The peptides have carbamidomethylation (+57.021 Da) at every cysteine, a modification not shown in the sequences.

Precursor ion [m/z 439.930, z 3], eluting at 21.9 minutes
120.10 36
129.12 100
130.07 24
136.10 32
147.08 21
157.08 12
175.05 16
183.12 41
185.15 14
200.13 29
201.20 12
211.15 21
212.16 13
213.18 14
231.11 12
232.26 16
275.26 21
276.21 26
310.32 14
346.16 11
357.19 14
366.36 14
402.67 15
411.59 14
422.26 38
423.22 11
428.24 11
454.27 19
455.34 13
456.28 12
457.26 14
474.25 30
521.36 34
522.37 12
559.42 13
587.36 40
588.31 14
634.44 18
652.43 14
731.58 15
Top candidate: KTEDIPIVFKK
Match probability: 0.99
Not ruled out: none in contention
Modifications: none
Formula: C62H104N14O17
Theoretical neutral mass: 1316.7704 Da
Share of listed intensity explained: 49%
Protein: Acetolactate synthase large subunit (ilvI, P57321)
Location: 134-144
Residues whose order the peaks leave open: K1-D4
Annotation:
120.10 36 imm(F)
129.12 100 y1-H2O
130.07 24 ?
136.10 32 ?
147.08 21 y1
157.08 12 ?
175.05 16 ?
183.12 41 ?
185.15 14 ?
200.13 29 ?
201.20 12 ?
211.15 21 ?
212.16 13 ?
213.18 14 b2-NH3
231.11 12 ?
232.26 16 ?
275.26 21 y2
276.21 26 ?
310.32 14 ?
346.16 11 ?
357.19 14 ?
366.36 14 y6(2+)
402.67 15 ?
411.59 14 ?
422.26 38 y3
423.22 11 y3 isotope
428.24 11 ?
454.27 19 ?
455.34 13 ?
456.28 12 ?
457.26 14 b4-NH3
474.25 30 b4
521.36 34 y4
522.37 12 ?
559.42 13 ?
587.36 40 b5
588.31 14 b5 isotope
634.44 18 y5
652.43 14 ?
731.58 15 y6

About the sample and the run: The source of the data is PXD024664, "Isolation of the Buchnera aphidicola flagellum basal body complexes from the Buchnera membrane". This sample is of Buchnera aphidicola str. APS (Acyrthosiphon pisum) origin. Experimental condition: strain: APS (symbiont of Acyrthosiphon pisum); material: Buchnera cells isolated from pea aphids; host: Acyrthosiphon pisum line LSR1, 4th instar. Proteins were cut into peptides with trypsin. The mass spectrometer used for acquisition was Orbitrap Fusion. Fragment m/z values are accurate only to about 0.5.